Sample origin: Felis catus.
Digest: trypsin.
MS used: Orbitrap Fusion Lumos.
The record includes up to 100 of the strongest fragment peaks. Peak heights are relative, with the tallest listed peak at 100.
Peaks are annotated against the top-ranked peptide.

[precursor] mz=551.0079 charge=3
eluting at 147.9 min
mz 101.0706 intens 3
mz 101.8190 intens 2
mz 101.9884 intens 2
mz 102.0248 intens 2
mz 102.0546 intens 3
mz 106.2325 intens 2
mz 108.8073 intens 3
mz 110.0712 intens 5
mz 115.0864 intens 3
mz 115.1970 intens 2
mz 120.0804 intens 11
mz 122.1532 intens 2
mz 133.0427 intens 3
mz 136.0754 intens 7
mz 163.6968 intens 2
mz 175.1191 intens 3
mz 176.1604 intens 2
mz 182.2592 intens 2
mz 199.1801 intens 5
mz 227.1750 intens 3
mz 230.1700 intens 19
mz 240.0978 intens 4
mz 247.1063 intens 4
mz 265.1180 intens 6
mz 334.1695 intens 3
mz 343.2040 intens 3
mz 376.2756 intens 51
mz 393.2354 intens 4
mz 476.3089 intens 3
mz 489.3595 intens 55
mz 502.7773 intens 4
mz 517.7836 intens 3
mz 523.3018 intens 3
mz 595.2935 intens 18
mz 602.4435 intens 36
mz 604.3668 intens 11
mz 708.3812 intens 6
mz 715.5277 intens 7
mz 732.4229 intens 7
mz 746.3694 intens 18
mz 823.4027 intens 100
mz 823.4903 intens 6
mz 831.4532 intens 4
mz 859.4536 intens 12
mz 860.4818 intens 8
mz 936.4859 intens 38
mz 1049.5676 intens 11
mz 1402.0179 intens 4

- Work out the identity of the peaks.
  823.40 b_5; 489.36 y_2; 376.28 y_1; 936.49 b_6; 602.44 y_3; 230.17 cleaved tag; 595.29 b_3; 1049.57 b_7; 136.08 imm. Y; 715.53 y_4; 708.38 b_4; 199.18 int(II-CO); 393.24 b_1; 227.18 int(II)

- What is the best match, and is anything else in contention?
  * [TMT6plex]-YSDIDIILLK[TMT6plex]: very high, 99%

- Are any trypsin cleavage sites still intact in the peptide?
  None were missed.

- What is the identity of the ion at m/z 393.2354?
  The peak at m/z 393.2354 is the ion b_1, which here means the first residue (Y), charge 1+.

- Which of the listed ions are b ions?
  b1, b3, b4, b5, b6 and b7.